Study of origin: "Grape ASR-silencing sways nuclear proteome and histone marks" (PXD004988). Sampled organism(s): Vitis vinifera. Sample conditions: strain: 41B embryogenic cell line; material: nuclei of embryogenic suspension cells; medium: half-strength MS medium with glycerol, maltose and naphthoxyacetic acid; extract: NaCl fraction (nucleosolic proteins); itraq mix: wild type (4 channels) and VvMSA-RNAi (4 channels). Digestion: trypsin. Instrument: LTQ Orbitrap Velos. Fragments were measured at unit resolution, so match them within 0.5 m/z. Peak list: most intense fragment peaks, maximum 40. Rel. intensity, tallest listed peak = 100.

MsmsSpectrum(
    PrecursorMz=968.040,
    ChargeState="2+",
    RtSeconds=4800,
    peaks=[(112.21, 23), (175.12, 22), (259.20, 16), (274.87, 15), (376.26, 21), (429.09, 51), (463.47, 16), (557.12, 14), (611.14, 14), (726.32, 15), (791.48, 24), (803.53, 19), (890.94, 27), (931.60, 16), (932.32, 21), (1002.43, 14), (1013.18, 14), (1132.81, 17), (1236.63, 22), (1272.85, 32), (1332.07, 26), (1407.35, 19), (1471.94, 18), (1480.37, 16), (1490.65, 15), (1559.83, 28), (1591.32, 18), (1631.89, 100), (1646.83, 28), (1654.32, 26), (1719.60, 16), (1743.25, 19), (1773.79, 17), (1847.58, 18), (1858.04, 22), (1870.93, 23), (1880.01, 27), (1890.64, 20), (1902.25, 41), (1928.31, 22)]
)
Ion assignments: 175.12 (y1 +R); 803.53 (y7); 1272.85 (y11); 1559.83 (y14 +STV); 376.26 (b1 +(itraq8)-A); 463.47 (b2 +S); 791.48 (b5 +TVQ); 1132.81 (b8 +VLE); 1631.89 (b13)
Plausible peptides:
1. (itraq8)-ASTVQVLEGLLESER | 99%
Chemical formula: C76[13C]7H143N22[15N]O29
Calculated mass: 1934.0627 Da
Precursor neutral mass: 1934.065 Da
Stretches of unproven order: T3-V4, V6-E8, G9-S13